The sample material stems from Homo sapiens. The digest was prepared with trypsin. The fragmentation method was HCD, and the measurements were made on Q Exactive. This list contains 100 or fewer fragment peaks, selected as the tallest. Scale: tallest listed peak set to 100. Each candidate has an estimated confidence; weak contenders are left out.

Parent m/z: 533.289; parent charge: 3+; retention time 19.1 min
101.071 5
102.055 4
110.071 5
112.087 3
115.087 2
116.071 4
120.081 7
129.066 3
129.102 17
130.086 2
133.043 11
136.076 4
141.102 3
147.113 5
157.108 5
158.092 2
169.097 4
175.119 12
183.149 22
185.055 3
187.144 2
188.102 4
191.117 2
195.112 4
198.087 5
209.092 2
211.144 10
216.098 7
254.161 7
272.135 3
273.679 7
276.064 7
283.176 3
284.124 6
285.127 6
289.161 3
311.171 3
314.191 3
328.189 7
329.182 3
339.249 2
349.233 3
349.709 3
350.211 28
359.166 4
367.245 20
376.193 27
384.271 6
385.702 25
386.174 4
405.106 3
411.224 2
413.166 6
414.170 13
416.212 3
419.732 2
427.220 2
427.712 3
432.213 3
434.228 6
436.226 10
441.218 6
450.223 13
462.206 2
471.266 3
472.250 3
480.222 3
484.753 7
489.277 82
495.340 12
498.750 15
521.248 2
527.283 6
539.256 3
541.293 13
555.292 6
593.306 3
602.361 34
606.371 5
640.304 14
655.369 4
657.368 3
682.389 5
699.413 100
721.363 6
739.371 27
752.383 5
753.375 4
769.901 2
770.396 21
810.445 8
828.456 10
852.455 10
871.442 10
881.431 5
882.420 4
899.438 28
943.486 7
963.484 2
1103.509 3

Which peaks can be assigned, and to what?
{"175.119": "y1 +R", "289.161": "y2 +N", "376.193": "y3 +S", "489.277": "y4 +L", "602.361": "y5 +I", "699.413": "y6 +P", "350.211": "y6^2", "828.456": "y7 +E", "943.486": "y8 +D", "472.250": "y8^2", "1103.509": "y9 +C[Carbamidomethyl]", "254.161": "b2 +RP", "367.245": "b3 +L", "495.340": "b4 +K", "655.369": "b5 +C[Carbamidomethyl]", "328.189": "b5^2", "770.396": "b6 +D", "385.702": "b6^2", "899.438": "b7 +E", "450.223": "b7^2", "498.750": "b8^2 +P", "555.292": "b9^2 +I", "157.108": "y1-18", "158.092": "y1-17", "272.135": "y2-17", "359.166": "y3-17", "471.266": "y4-18", "682.389": "y6-17", "810.445": "y7-18", "349.233": "b3-18", "752.383": "b6-18", "753.375": "b6-17", "881.431": "b7-18", "882.420": "b7-17", "441.218": "b7-18^2", "339.249": "a3", "871.442": "a7", "527.283": "prec-18^3", "183.149": "internal PL-28", "211.144": "internal PL", "276.064": "internal C[Carbamidomethyl]D", "405.106": "internal C[Carbamidomethyl]DE", "102.055": "Imm-E", "112.087": "Imm-R-17", "133.043": "Imm-C(cam)"}

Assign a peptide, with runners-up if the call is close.
  RPLKC[Carbamidomethyl]DEPILSNR (confident)

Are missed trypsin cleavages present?
1: after K4.

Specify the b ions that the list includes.
b2, b3, b4, b5, b6, b7, b8 and b9.

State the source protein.
Phosphatidylethanolamine-binding protein 1 (PEBP1, P30086), residues 129 to 141.